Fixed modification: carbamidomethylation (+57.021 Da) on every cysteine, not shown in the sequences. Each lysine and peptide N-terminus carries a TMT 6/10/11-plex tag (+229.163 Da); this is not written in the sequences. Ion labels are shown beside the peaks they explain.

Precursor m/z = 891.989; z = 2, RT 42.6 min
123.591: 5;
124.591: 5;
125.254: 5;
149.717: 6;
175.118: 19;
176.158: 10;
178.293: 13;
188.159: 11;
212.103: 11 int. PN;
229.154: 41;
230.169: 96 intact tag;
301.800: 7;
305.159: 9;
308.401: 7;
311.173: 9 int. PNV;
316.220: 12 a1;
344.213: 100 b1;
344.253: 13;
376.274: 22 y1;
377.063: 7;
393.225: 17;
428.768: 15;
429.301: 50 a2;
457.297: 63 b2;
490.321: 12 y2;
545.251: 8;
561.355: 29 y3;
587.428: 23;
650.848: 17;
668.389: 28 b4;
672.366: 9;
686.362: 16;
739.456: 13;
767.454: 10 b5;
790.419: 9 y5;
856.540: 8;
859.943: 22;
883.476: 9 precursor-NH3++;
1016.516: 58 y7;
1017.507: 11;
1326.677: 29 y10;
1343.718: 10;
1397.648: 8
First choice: NIPNVPENDANK
ID confidence: 0.99
Monoisotopic mass: 1781.9678 Da
Cleavages seen: 8 of 11
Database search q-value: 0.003
Organism: Mus musculus
Order not shown by the fragments: P3-N4, P6-E7, N8-D9

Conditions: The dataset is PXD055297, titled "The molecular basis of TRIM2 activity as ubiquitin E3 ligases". Organisms in this study: Homo sapiens and Mus musculus. Sample conditions: method: TMT isobaric labelling, high pH reversed-phase fractionation, nanoLC-MS/MS DDA; fraction: fraction 10. Proteins were cut into peptides with trypsin. The spectra were recorded with HCD fragmentation.